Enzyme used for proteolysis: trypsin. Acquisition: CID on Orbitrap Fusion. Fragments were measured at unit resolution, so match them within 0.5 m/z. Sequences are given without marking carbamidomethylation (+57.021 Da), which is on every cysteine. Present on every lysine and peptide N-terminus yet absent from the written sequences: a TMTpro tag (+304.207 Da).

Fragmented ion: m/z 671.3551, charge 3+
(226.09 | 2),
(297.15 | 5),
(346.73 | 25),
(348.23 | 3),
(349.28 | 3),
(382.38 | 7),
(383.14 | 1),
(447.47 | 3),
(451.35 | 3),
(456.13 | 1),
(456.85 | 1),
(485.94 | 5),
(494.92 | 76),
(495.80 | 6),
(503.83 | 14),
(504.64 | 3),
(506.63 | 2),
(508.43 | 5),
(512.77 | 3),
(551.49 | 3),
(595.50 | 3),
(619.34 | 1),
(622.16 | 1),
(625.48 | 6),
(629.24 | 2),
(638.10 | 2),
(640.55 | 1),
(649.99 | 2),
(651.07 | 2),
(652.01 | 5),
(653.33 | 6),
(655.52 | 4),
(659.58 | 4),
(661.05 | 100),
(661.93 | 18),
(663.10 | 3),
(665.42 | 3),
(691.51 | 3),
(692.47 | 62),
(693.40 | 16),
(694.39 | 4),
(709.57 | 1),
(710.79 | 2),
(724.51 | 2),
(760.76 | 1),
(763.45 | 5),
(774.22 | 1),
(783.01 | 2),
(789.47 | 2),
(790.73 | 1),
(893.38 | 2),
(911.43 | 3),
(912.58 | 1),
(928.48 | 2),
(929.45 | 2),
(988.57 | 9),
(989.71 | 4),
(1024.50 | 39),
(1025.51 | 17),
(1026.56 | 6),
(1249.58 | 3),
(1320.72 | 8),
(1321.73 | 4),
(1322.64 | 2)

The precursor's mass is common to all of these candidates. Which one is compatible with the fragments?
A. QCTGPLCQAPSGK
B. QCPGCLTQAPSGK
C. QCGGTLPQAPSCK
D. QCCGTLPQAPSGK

Select D (QCCGTLPQAPSGK). Matched b and y ion counts: 14 for A, 14 for B, 7 for C and 17 for D.

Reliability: 99%
Explained peaks:
226.09,y1++
346.73,y4++
382.38,y5++
451.35,y1+
485.94,y7-H2O++
494.92,y7++
503.83,b6-H2O++
508.43,y2+
512.77,b6++
551.49,y8++
595.50,y3+
625.48,b8++
652.01,b9-H2O++
661.05,b9++
665.42,prec-H2O+++
692.47,y4+
693.40,y4+ isotope
763.45,y5+
911.43,b5+
912.58,b5+ isotope
988.57,y7+
989.71,y7+ isotope
1024.50,b6+
1025.51,b6+ isotope
1249.58,b8+
1320.72,b9+
1321.73,b9+ isotope